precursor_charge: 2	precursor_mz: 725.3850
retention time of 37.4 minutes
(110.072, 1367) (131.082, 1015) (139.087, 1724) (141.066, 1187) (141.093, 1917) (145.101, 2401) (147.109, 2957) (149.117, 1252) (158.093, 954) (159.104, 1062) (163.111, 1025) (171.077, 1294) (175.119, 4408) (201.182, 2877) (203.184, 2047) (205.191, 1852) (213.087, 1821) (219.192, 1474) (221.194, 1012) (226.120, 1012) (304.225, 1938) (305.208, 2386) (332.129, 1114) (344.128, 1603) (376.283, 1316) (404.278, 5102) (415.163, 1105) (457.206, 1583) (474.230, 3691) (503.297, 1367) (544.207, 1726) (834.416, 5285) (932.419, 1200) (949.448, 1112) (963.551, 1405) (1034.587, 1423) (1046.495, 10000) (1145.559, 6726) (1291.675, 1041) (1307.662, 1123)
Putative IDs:
#1 [iTRAQ8plex]-VPDMAEIQSR [99%]
Calculated mass: 1448.7600 Da
Mass error: -3.2 ppm
Share of listed intensity explained: 42%
Bonds covered: 5 of 9
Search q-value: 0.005
Assignments: {"y1": 175.119, "y4": 503.297, "y7": 834.416, "y8": 949.448, "y9": 1046.495, "b1": 404.278, "y1-17": 158.093, "y8-17": 932.419, "a1": 376.283, "internal MAE": 332.129, "internal PDM": 344.128, "internal PDMA": 415.163, "internal PDMAE": 544.207}

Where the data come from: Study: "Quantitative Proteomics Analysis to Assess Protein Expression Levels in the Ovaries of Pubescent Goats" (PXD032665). Origin (species): Capra hircus. Recorded for this sample: strain: Anhui white goat; material: ovary; itraq mix: prepubertal and pubertal ovaries. The digestion used trypsin. Instrument for these spectra: Q Exactive HF.